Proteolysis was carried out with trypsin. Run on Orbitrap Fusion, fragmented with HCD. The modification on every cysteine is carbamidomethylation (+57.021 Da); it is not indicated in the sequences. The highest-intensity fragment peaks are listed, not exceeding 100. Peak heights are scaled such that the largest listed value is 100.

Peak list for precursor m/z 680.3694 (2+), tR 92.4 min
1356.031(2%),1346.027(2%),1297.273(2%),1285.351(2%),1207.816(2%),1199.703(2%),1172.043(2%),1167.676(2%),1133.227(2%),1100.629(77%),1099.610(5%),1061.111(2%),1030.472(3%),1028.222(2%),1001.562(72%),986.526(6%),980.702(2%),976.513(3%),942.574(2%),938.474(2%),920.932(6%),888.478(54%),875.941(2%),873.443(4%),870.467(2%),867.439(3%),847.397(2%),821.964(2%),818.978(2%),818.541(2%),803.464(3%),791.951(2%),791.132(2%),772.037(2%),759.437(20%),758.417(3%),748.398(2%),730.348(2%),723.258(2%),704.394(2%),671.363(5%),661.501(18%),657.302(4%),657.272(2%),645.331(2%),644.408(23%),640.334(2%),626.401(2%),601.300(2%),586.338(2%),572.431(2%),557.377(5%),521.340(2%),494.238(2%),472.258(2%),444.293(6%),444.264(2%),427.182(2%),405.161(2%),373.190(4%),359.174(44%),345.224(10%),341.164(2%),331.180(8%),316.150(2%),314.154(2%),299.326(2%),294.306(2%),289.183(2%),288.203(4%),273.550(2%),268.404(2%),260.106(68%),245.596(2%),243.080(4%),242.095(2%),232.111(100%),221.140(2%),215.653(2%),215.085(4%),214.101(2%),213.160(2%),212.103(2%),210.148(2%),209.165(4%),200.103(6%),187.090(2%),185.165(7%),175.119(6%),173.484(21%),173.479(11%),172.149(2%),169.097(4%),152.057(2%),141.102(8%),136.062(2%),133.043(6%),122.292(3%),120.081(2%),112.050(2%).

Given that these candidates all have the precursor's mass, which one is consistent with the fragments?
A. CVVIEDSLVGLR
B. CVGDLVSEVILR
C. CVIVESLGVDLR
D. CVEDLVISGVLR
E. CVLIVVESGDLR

A - CVVIEDSLVGLR. Matched b and y ion counts: 15 for A, 5 for B, 10 for C, 7 for D and 6 for E.

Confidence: 99%
Fragment assignments: a2 at 232.111 | y10 at 1100.629 | y9 at 1001.562 | b2 at 260.106 | y8 at 888.478 | b3 at 359.174 | y6 at 644.408 | y7 at 759.437 | y3 at 345.224 | a3 at 331.180 | int. VI-CO at 185.165 | y1 at 175.119 | y4 at 444.293 | a1 at 133.043 | prec-H2O++ at 671.363 | y5 at 557.377 | y2 at 288.203 | y11 at 1199.703 | y8-H2O at 870.467 | b4 at 472.258 | b3-H2O at 341.164 | b2-H2O at 242.095 | y6-H2O at 626.401 | int. VI at 213.160 | a4 at 444.264 | b5 at 601.300 | int. DSL at 316.150
Another precursor seems to contribute: AQFSFYDKDAPIYTMSR (3+, m/z 680.66): b2 at 200.103 | y4 at 494.238 | y5 at 657.302 | y7 at 867.439 | y8 at 938.474